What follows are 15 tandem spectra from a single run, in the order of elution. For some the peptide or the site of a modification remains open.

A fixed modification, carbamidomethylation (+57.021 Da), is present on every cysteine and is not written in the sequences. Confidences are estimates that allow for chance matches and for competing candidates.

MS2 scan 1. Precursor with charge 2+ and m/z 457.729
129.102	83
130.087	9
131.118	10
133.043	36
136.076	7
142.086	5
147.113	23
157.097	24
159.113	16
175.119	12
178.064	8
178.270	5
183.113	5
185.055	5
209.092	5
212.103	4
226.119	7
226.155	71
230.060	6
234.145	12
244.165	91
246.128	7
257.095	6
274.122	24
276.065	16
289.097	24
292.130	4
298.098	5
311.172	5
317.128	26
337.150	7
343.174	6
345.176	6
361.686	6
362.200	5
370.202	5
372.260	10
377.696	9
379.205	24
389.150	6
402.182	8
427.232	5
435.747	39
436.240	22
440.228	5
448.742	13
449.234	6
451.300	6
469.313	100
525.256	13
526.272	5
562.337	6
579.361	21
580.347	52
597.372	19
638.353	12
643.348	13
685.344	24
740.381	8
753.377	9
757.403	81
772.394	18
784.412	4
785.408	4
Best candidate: (carb)-SVCHLQK (25%)
Identified fragments: y1 (147.113), y5 (685.344), y5^2+ (343.174), y6 (784.412), y1-H2O (129.102), y1-NH3 (130.087), b2-H2O (212.103), immonium C(cam) (133.043)

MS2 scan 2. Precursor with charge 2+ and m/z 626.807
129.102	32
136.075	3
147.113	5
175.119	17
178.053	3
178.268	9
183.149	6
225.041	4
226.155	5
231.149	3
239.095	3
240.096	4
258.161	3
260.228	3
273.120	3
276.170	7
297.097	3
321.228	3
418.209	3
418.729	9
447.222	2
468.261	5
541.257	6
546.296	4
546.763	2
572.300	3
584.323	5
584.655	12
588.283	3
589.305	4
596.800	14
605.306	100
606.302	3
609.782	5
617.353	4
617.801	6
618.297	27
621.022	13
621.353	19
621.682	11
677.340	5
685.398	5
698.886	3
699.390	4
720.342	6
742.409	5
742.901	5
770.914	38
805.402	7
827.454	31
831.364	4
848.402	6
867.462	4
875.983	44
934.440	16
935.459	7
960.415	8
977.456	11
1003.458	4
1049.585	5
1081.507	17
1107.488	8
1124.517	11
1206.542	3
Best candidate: KFEQMK(carb)QDR (85%)
Modifications: carbamylation on K6
Intensity explained: 20%
Bonds covered: 7 of 8
Taxon: Mus musculus
Order not shown by the fragments: Q7-D8
Identified fragments: y1 (175.119), y3 (418.209), y4 (589.305), y5 (720.342), y6 (848.402), y7 (977.456), y8 (1124.517), b2 (276.170), y2-NH3 (273.120), y6-NH3 (831.364), y7-NH3 (960.415), y8-NH3 (1107.488), b2-H2O (258.161), p-H2O^2+ (617.801), p-NH3^2+ (618.297)

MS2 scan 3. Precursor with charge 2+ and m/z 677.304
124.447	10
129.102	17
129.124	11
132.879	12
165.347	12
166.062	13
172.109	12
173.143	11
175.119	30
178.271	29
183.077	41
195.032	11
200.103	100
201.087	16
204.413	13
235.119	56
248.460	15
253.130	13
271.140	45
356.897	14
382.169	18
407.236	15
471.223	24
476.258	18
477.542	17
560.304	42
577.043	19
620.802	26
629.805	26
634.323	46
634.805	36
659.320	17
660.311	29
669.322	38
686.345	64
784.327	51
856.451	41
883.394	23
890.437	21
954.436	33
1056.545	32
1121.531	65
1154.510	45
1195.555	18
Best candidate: AQAEAVGS(ph)PGTSAK (90%)
Modifications: phosphorylation on S8
Intensity explained: 49%
Bonds covered: 6 of 13
Taxon: Mus musculus
Order not shown by the fragments: A1-Q2, G7-S8, P9-K14
Identified fragments: y6 (560.304), y8 (784.327), y9 (883.394), y10 (954.436), y12 (1154.510), b2 (200.103), b3 (271.140), b5 (471.223), y1-H2O (129.102), y8-H3PO4 (686.345), y10-H3PO4 (856.451), y12-H3PO4 (1056.545), b2-NH3 (183.077), b3-H2O (253.130), b4-H2O (382.169), a2 (172.109), int. AE (201.087)

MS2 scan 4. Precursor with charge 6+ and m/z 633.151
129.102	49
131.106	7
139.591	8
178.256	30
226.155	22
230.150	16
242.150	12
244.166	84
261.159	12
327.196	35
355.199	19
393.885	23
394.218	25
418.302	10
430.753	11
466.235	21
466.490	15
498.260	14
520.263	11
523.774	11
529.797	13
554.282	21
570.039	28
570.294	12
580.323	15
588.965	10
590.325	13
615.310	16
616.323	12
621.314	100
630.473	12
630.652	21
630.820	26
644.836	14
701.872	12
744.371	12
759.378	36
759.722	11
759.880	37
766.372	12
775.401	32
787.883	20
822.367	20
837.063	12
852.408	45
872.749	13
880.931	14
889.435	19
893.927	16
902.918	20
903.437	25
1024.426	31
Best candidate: RPRPPQQPTTEGGDGETKPSQGPTDGSRPEPQRPR (90%)
Modifications: none
Intensity explained: 44%
Bonds covered: 15 of 34
Taxon: Mus musculus
Peptide ends: one end was not made by the enzyme
Order not shown by the fragments: R1-Q7, P8-T9, S20-Q21, P23-D25, G26-E30, P31-R35
Identified fragments: y5^2+ (327.196), y10^2+ (590.325), y10^3+ (393.885), y13^3+ (498.260), y14^2+ (775.401), y16^3+ (588.965), y17^3+ (621.314), y21^3+ (759.722), b7^2+ (430.753), b9^2+ (529.797), b10^2+ (580.323), b11^2+ (644.836), b13^2+ (701.872), b14^2+ (759.378), b15^2+ (787.883), b16^2+ (852.408), b17^2+ (902.918), b17-H2O^2+ (893.927), y10^3+ 13C (394.218), b14^2+ 13C (759.880)

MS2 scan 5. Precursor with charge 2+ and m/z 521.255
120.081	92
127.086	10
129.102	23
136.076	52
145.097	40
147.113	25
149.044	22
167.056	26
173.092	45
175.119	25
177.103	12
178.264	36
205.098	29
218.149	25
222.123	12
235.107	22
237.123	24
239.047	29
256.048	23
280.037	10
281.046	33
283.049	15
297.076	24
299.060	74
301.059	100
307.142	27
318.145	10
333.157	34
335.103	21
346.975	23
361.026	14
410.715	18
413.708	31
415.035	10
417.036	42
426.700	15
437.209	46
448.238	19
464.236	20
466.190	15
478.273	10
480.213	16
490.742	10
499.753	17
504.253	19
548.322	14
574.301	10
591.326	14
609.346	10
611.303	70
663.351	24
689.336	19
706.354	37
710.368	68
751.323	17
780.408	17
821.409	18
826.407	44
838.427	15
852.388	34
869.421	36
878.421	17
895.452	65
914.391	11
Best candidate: ATYDK(carb)LCK (90%)
Modifications: carbamylation on K5
Intensity explained: 22%
Bonds covered: 5 of 7
Taxon: Mus musculus
Order not shown by the fragments: A1-T2, K5-L6
Identified fragments: y1 (147.113), y2 (307.142), y4 (591.326), y5 (706.354), y6 (869.421), b2 (173.092), y1-H2O (129.102), y4-NH3 (574.301), y5-NH3 (689.336), y6-NH3 (852.388), y6-NH3^2+ (426.700), b3-H2O (318.145), a2 (145.097), immonium Y (136.076)

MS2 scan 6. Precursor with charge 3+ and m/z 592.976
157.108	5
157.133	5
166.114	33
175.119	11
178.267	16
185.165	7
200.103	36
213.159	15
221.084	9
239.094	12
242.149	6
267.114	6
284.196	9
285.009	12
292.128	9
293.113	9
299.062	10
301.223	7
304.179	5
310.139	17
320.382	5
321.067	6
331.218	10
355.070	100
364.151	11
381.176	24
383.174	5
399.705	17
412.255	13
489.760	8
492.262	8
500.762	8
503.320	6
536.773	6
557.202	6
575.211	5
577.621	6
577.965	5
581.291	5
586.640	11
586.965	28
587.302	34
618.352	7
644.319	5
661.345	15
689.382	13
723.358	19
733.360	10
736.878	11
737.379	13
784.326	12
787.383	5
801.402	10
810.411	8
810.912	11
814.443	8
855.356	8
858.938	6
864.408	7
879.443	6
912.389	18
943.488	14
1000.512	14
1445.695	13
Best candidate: RFPPYHVGQTFDRR via the M+1 peak (99%)
Modifications: none
Intensity explained: 36%
Bonds covered: 7 of 13
Taxon: Mus musculus
Order not shown by the fragments: P3-Y5, G8-D12
Identified fragments: y1 (175.119), y2 (331.218), y2^2+ (166.114), y7 (879.443), y8^2+ (489.760), y12^2+ (736.878), y13^2+ (810.411), b2 (304.179), b5 (661.345), b6^2+ (399.705), b12 (1445.695), b12^2+ (723.358), b13^2+ (801.402), y1-H2O (157.108), b5-NH3 (644.319), p-H2O^3+ (586.640), p-NH3^3+ (586.965), int. TFD (364.151), p-NH3^3+ 13C (587.302), y12^2+ 13C (737.379), y13^2+ 13C (810.912)

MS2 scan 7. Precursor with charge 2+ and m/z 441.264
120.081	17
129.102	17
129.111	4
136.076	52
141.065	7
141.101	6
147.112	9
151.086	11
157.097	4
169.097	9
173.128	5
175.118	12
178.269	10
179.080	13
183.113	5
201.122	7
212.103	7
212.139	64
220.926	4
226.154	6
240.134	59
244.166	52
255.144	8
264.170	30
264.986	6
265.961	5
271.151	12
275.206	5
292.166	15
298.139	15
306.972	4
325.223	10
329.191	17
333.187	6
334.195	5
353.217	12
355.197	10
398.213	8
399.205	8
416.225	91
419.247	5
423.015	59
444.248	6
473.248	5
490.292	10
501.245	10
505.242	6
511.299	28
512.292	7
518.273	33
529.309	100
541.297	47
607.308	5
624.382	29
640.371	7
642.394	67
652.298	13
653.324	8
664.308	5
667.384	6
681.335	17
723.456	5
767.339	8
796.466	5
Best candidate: GT(-h2o)VLLSGPR (80%)
Identified fragments: y1 (175.118), y3 (329.191), y4 (416.225), y5 (529.309), y6 (642.394), b2 (141.065), b3 (240.134), b4 (353.217), y2-NH3 (255.144), y4-H2O (398.213), y5-H2O (511.299), y6-H2O (624.382), y7-H2O (723.456), a3 (212.139), a4 (325.223), int. LS-CO (173.128), int. T(-h2o)V (183.113), int. LS (201.122), int. LSGP (355.197)

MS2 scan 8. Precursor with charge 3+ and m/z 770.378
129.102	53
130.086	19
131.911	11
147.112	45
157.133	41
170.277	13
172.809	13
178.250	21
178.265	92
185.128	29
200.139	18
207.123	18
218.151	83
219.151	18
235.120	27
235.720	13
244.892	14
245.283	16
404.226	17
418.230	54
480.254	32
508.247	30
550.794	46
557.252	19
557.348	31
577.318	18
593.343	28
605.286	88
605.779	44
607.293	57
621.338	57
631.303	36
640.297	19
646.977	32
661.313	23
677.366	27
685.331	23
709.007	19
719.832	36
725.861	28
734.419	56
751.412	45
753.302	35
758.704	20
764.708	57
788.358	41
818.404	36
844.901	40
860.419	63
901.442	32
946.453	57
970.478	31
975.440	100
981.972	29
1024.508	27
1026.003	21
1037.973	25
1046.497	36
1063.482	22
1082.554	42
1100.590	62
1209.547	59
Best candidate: ALADHLLHTQPHDGAAAGDAEAK (99%)
Modifications: none
Intensity explained: 64%
Bonds covered: 14 of 22
Taxon: Mus musculus
Peptide ends: one end was not made by the enzyme
Order not shown by the fragments: A1-L2, D4-H5, T9-Q10, P11-H12, G14-A16, A17-D19
Identified fragments: y1 (147.112), y2 (218.151), y4 (418.230), y7 (661.313), y10 (860.419), y11 (975.440), y13 (1209.547), y13^2+ (605.286), y15^2+ (719.832), y16^2+ (788.358), y17^2+ (844.901), y18^2+ (901.442), y20^3+ (685.331), y21^3+ (709.007), b2 (185.128), b5 (508.247), b6 (621.338), b7 (734.419), b10 (1100.590), b10^2+ (550.794), b19^2+ (946.453), b20^2+ (981.972), b21^2+ (1046.497), y1-H2O (129.102), y1-NH3 (130.086), y2-H2O (200.139), b21-NH3^2+ (1037.973), a2 (157.133), a5 (480.254), a6 (593.343), p-NH3^3+ (764.708), int. PH-CO (207.123), int. PH (235.120)

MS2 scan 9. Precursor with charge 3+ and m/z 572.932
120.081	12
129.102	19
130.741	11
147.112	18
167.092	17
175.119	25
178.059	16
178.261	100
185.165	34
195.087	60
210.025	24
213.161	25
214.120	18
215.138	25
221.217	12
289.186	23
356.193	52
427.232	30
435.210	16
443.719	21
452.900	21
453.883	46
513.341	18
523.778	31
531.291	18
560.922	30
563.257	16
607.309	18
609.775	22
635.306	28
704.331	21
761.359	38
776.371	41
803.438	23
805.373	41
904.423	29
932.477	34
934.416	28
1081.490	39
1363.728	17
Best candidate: GHGFVHFETEEAAER via the M+1 peak (99%)
Modifications: none
Intensity explained: 31%
Bonds covered: 7 of 14
Order not shown by the fragments: G1-H2, G3-V5, E10-E14
Identified fragments: y1 (175.119), y6 (704.331), y7 (805.373), y8 (934.416), y9 (1081.490), y10^2+ (609.775), y13^2+ (761.359), b2 (195.087), b6 (635.306), a2 (167.092), a6 (607.309), immonium F (120.081)

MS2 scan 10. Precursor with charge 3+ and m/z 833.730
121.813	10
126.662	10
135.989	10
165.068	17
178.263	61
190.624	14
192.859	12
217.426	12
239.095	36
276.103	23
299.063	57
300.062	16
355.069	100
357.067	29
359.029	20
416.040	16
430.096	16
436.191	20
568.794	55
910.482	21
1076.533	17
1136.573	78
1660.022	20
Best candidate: M(ox)QAGEIGEMKDGVPEGTQLQAHR via the M+1 peak (60%)
Identified fragments: y8 (910.482), y10 (1136.573), y10^2+ (568.794), y20^2+ (1076.533), b2 (276.103)

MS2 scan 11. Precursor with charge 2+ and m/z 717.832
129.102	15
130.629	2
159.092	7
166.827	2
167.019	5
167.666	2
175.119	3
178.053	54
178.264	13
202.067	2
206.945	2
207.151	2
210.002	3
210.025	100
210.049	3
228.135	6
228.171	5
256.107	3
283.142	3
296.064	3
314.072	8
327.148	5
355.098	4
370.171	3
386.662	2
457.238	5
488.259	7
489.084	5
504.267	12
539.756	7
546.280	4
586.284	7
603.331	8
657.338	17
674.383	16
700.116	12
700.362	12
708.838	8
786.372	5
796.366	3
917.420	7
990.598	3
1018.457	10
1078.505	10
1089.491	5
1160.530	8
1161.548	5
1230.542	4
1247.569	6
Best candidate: WSAATMEPQQER via the M+1 peak (99%)
Modifications: none
Intensity explained: 18%
Bonds covered: 8 of 11
Taxon: Mus musculus
Order not shown by the fragments: P8-E11
Identified fragments: y1 (175.119), y5 (657.338), y6 (786.372), y7 (917.420), y8 (1018.457), y9 (1089.491), y10 (1160.530), y11 (1247.569), y11-NH3 (1230.542), b2-H2O (256.107), b3-H2O (327.148), immonium W (159.092)

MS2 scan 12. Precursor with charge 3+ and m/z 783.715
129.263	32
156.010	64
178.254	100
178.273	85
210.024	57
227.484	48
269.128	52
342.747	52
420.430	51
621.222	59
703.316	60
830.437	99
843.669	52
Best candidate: SKDDSDKENICLLPEESIQK via the M+1 peak (60%)
Identified fragments: y7 (830.437), b12^2+ (703.316)

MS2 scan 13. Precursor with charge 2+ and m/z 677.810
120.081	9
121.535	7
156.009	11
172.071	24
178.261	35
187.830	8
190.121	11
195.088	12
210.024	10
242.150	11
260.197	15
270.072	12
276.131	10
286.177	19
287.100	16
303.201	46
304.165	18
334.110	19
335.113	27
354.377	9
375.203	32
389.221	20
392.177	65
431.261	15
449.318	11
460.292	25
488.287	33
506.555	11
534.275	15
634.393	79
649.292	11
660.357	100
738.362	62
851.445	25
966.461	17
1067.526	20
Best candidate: NGDTDIGFNCLK via the M+1 peak (99%)
Modifications: only the fixed ones
Intensity explained: 25%
Bonds covered: 7 of 11
Taxon: Mus musculus
Order not shown by the fragments: N1-G2, G7-F8, N9-C10, L11-K12
Identified fragments: y2 (260.197), y4 (534.275), y6 (738.362), y7 (851.445), y8 (966.461), y9 (1067.526), b2 (172.071), b3 (287.100), b3-NH3 (270.072), immonium F (120.081)

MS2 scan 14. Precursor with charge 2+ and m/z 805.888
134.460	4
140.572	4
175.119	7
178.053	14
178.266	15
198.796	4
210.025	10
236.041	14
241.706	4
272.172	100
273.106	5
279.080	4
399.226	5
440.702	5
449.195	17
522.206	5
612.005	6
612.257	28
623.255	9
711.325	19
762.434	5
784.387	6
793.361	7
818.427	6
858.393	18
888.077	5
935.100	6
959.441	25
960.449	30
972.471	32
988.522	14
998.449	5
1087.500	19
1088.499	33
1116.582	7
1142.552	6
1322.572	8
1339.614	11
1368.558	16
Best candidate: (carb)-ANEHQGIGFLNDPR (25%)
Identified fragments: y1 (175.119), y2 (272.172), y7 (818.427), y9 (988.522), y10 (1116.582), b5 (623.255), b7 (793.361), b12 (1339.614), b12-NH3 (1322.572)

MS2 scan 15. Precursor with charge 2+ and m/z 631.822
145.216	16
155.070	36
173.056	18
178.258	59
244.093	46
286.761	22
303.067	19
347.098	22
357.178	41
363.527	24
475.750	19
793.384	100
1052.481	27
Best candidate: (carb)-EAIIPGSVYDR (40%)
Identified fragments: y7 (793.384), b1 (173.056), b2 (244.093), b3 (357.178)

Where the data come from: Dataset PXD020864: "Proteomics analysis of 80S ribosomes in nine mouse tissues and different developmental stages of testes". This one is from Mus musculus. Sample details: material: testis; time: 4 weeks postnatal; extract: 80S ribosome (monosome) proteins. The digestion used trypsin. Which instrument and fragmentation? Orbitrap Fusion Lumos and HCD.